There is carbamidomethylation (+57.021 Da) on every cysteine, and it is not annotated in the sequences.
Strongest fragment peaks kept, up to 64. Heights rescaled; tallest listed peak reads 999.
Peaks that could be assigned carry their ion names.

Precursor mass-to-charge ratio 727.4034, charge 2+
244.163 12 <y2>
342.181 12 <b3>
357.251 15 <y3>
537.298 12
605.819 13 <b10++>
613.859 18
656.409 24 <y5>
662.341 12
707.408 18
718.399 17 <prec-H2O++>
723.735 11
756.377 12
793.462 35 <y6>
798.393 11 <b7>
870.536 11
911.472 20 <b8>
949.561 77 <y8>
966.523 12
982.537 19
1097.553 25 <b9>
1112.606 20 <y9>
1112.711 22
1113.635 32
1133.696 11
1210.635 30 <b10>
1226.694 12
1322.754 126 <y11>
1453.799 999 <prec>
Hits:
1. MPLYGVHLWLPK, 99%
Molecular formula: C72H108N16O14S
Precursor error: -2.0 ppm
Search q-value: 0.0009
Neutral mass: 1452.792 Da

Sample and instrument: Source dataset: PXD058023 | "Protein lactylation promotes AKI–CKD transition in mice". organism=Mus musculus. Peptides were generated by digestion with trypsin. What were the spectra measured on? timsTOF Pro. Note that fragments of known charge are reported as if singly charged.